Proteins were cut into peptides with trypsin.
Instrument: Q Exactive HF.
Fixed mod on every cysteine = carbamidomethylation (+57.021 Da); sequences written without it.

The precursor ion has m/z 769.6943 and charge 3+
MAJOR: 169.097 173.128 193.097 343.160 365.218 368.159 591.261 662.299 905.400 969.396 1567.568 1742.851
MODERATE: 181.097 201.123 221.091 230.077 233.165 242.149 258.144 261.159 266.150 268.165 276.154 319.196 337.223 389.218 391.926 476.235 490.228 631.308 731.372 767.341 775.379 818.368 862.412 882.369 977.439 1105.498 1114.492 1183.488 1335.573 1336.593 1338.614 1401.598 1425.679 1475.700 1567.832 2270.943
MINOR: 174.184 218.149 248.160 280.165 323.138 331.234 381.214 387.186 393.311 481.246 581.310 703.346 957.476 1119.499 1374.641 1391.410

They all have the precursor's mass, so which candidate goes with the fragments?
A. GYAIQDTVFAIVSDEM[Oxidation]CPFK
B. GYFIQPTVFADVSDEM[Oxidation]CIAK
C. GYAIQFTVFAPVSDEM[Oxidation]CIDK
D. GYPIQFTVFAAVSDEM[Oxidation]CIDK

(B)
For the b and y ions, the match counts are 1 for A, 10 for B, 1 for C and 3 for D.

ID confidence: 99%
Labelled peaks:
193.10: a2+
201.12: y2-NH3+
218.15: y2+
221.09: b2+
331.23: y3+
368.16: b3+
389.22: internal FIQ
481.25: b4+
631.31: internal PTVFAD
703.35: y6-CH4SO+
767.34: y6+
818.37: y7-CH4SO+
882.37: y7+
905.40: y16-NH3++
969.40: y8+
1119.50: y10-CH4SO+
1183.49: y10+
1401.60: y12+
Probable co-eluting peptide: NDLFLQLQTEQDSLADAEEK [z=3] - b2+ 230.08, y2+ 276.15, b3+ 343.16, y4+ 476.24, b4+ 490.23, y5+ 591.26, y6+ 662.30, b6+ 731.37, y7+ 775.38, y8+ 862.41, y9+ 977.44, y10+ 1105.50